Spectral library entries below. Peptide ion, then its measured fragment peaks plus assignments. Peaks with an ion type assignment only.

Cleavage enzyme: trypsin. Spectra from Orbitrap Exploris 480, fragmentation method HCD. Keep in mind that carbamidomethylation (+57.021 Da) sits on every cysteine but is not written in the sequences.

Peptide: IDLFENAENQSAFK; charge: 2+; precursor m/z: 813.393
(101.071, 47) immonium Q
(102.055, 39) immonium E
(120.081, 354) immonium F
(129.102, 271) y1-H2O
(130.086, 94) y1-NH3
(147.113, 265) y1
(186.088, 54) internal-NA
(201.123, 205) a2
(211.108, 34) b2-H2O
(216.097, 61) internal-QS
(229.117, 688) b2
(233.164, 219) internal-LF-CO
(249.124, 57) internal-FE-CO
(261.160, 146) internal-LF
(277.118, 184) internal-FE
(277.155, 102) y2-NH3
(294.181, 188) y2
(314.208, 58) a3
(315.129, 33) internal-ENA
(342.202, 693) b3
(365.218, 124) y3
(376.186, 147) internal-DLF
(390.203, 77) internal-LFE
(391.162, 54) internal-FEN
(452.249, 205) y4
(461.277, 121) a4
(462.201, 50) internal-FENA
(489.270, 84) b4
(505.228, 178) internal-DLFE
(580.308, 94) y5
(590.318, 57) a5
(618.314, 57) b5
(642.796, 36) y11++
(677.325, 55) y6-NH3
(694.351, 326) y6
(715.328, 77) b6-NH3
(732.350, 41) b6
(803.393, 68) b7
(805.384, 68) y7-H2O
(823.392, 574) y7
(894.431, 493) y8
(991.441, 117) y9-NH3
(1008.472, 912) y9
(1119.507, 152) y10-H2O
(1120.494, 199) y10-NH3
(1137.516, 1000) y10
(1284.584, 603) y11
(1512.688, 125) y13
Confidence in the match: 99%

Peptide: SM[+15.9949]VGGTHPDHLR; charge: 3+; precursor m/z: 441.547
(110.071, 500) immonium H
(171.076, 214) b2-CH4SO
(175.119, 190) y1
(235.074, 672) b2
(319.173, 195) y5++
(353.158, 88) internal-GGTH
(387.703, 183) y6++
(425.263, 336) y3
(495.250, 457) y9++
(544.783, 321) y10++
(637.340, 1000) y5
Confidence in the match: 99%

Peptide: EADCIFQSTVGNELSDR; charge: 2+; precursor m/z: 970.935
(101.071, 67) immonium Q
(133.043, 95) immonium C(cam)
(175.118, 227) y1
(298.103, 66) b3-H2O
(347.100, 85) internal-ADC
(377.176, 226) y3
(389.152, 71) internal-DCI
(458.137, 172) b4-H2O
(476.145, 239) b4
(490.263, 114) y4
(561.237, 127) a5
(571.220, 143) b5-H2O
(589.230, 114) b5
(619.304, 81) y5
(718.289, 82) b6-H2O
(733.348, 143) y6
(736.306, 94) b6
(790.369, 710) y7
(864.360, 115) b7
(889.440, 236) y8
(990.486, 331) y9
(1077.515, 763) y10
(1188.556, 163) y11-NH3
(1205.575, 514) y11
(1335.626, 72) y12-NH3
(1352.643, 1000) y12
(1465.734, 104) y13
(1466.750, 116) y13 M+1
Confidence in the match: 99%

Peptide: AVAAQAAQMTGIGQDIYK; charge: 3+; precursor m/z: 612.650
(101.071, 252) immonium Q
(104.053, 320) immonium M
(129.102, 395) y1-H2O
(130.086, 78) y1-NH3
(136.076, 196) immonium Y
(143.118, 1000) a2
(147.112, 148) y1
(171.113, 548) b2
(242.149, 200) b3
(310.178, 117) y2
(313.187, 92) b4
(441.243, 98) b5
(512.285, 170) b6
(538.286, 123) y4
(583.321, 132) b7
(711.377, 190) b8
(723.366, 806) y6
(818.448, 104) y7-H2O
(836.454, 180) y7
(842.420, 95) b9
(893.470, 602) y8
(994.519, 366) y9
(1125.565, 167) y10
Confidence in the match: 99%

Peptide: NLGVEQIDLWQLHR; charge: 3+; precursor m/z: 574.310
(101.071, 89) immonium Q
(102.055, 146) immonium E
(110.071, 91) immonium H
(159.092, 100) immonium W
(175.119, 217) y1
(200.139, 1000) a2
(211.108, 69) b2-NH3
(228.134, 293) b2
(312.176, 118) y2
(414.200, 70) internal-GVEQ
(425.263, 152) y3
(553.320, 247) y4
(669.352, 82) y10++
(739.400, 303) y5
(747.396, 113) y12++
(852.481, 152) y6
(967.506, 367) y7
(1080.594, 216) y8
Confidence in the match: 99%

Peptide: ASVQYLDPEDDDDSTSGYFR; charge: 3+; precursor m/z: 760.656
(101.070, 175) immonium Q
(102.055, 247) immonium E
(120.081, 322) immonium F
(136.076, 914) immonium Y
(159.075, 129) b2
(175.119, 422) y1
(240.134, 398) b3-H2O
(258.143, 121) b3
(315.163, 148) internal-SVQ
(322.187, 227) y2
(342.132, 270) internal-DPE
(386.204, 276) b4
(392.178, 125) internal-YLD
(457.155, 301) internal-DPED
(485.248, 142) y3
(531.253, 143) b5-H2O
(542.272, 637) y4
(549.264, 328) b5
(572.184, 279) internal-PEDDD
(629.303, 1000) y5
(644.331, 157) b6-H2O
(662.346, 228) b6
(687.207, 417) internal-PEDDDD
(730.354, 582) y6
(743.302, 170) y13-H2O++
(752.297, 454) y13++
(777.381, 245) b7
(817.383, 600) y7
(932.409, 443) y8
(1047.420, 207) y9
(1162.464, 221) y10
(1277.493, 404) y11
Confidence in the match: 99%